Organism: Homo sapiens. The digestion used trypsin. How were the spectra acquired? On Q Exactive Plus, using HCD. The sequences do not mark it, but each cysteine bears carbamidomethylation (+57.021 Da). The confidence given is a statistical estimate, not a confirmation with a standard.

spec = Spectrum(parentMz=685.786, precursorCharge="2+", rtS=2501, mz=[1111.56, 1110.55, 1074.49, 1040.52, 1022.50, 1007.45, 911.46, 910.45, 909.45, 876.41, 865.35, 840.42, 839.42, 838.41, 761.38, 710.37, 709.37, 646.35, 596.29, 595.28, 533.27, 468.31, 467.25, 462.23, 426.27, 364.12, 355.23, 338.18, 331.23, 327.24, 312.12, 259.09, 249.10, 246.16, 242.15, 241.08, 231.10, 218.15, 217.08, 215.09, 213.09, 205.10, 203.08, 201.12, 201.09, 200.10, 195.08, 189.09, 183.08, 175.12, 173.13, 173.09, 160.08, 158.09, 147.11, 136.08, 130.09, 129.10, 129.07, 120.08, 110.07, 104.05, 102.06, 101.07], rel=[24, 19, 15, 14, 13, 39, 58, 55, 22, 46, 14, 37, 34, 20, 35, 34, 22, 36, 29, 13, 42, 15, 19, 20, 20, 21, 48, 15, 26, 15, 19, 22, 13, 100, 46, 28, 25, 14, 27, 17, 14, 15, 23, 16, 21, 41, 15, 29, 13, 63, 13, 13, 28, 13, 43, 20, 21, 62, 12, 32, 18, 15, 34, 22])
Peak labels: immonium E at 102.06, immonium M at 104.05, y1-NH3 at 158.09, y1 at 175.12, a2 at 189.09, b2 at 217.08, y2 at 246.16, b3 at 364.12, y4 at 462.23, y5 at 533.27, y6 at 646.35, y7 at 761.38, y8 at 876.41, y9 at 1007.45
Best match: SEM(+15.99)MDDLATDAR
P(correct): 0.99
Alternative assignments: n/a
PTMs: oxidation on M3
Calculated monoisotopic mass: 1369.5490 Da
Intensity explained: 30%
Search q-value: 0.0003
Protein's organism: Homo sapiens
Residues the ladder does not order: S1-E2, T9-D10